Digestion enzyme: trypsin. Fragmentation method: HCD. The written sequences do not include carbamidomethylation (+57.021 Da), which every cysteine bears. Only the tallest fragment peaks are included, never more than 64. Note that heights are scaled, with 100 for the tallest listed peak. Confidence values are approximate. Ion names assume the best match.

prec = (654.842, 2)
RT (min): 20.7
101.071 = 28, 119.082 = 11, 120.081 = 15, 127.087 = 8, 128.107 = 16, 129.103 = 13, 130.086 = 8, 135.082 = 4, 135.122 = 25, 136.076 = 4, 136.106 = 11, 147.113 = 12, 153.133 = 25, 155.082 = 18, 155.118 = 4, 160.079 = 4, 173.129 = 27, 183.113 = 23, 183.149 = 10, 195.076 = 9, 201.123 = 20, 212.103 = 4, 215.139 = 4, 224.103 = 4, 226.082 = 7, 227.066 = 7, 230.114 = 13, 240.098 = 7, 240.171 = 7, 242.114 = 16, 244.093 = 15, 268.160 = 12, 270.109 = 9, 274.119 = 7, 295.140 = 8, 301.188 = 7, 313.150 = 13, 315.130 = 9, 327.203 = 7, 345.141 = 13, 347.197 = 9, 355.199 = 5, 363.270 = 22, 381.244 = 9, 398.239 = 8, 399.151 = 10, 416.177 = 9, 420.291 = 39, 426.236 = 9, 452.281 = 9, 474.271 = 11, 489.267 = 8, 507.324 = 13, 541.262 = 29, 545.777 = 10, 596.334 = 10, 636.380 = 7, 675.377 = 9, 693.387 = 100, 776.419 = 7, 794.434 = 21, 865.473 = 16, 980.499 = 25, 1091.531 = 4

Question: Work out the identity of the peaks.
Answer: 693.39 = y7, 541.26 = int PGSALD, 101.07 = immonium Q, 173.13 = a2, 135.12 = y1-H2O, 980.50 = y10, 153.13 = y1, 183.11 = b2-H2O, 794.43 = y8, 201.12 = b2, 155.08 = int PG, 865.47 = y9, 242.11 = int PGS, 244.09 = int QD, 230.11 = int TQ, 345.14 = int TQD, 313.15 = int PGSA, 268.16 = y2, 136.11 = y1-NH3, 596.33 = y6, 545.78 = y11-H2O++, 315.13 = int QDA, 347.20 = y7++, 416.18 = int TQDA, 381.24 = y3, 675.38 = y7-H2O, 426.24 = int PGSAL, 452.28 = y4, 127.09 = int PG-CO, 301.19 = a3, 776.42 = y8-H2O, 212.10 = int TQ-H2O, 1091.53 = y11-NH3, 224.10 = int PGS-H2O

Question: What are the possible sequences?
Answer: VTQDATPGSALDK[+6.0201]
Estimated confidence: 99%

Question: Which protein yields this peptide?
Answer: Hydroxymethylglutaryl-CoA synthase, cytoplasmic (Hmgcs1, Q8JZK9), residues 388 to 400.

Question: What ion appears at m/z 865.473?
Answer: The ion y9 accounts for m/z 865.473: the last 9 residues (ATPGSALDK), charge 1+.

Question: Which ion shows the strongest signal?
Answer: The signal at m/z 693.387 corresponds to y7, namely the last 7 residues (PGSALDK), charge 1+.